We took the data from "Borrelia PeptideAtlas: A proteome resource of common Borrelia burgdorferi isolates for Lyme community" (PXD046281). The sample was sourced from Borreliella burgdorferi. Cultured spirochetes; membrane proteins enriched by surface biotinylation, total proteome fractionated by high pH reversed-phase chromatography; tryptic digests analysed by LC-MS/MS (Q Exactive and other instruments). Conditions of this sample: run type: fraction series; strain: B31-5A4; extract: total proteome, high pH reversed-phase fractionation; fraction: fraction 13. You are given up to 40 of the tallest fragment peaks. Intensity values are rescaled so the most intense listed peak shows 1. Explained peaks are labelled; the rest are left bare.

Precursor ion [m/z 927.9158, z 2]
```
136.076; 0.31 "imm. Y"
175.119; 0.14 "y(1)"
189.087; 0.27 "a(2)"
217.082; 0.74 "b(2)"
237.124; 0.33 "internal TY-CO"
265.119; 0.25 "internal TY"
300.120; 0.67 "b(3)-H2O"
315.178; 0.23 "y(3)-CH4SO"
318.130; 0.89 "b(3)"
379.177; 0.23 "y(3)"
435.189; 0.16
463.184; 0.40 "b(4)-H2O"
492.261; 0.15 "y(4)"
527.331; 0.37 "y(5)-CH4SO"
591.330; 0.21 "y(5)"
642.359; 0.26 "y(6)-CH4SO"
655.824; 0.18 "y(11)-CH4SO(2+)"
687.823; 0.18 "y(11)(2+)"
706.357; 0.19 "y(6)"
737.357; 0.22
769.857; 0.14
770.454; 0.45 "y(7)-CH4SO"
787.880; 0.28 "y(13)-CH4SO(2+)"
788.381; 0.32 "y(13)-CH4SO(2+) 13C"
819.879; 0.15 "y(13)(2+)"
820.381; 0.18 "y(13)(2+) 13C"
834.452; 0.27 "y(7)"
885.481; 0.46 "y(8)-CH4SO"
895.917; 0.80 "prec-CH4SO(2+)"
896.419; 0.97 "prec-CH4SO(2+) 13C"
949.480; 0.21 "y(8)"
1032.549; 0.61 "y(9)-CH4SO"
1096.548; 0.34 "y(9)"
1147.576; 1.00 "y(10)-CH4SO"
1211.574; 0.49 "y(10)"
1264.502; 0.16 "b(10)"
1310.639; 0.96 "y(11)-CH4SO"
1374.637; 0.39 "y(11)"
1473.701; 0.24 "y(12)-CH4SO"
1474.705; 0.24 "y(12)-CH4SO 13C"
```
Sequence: SETYYDFDKDVIGM(+15.99)R, probability 0.99
Chemical formula: C81H119N19O29S
Precursor mass error: +1.5 ppm
Share of listed intensity explained: 97%
Cleavages seen: 12 of 14
Neutral mass: 1853.817 Da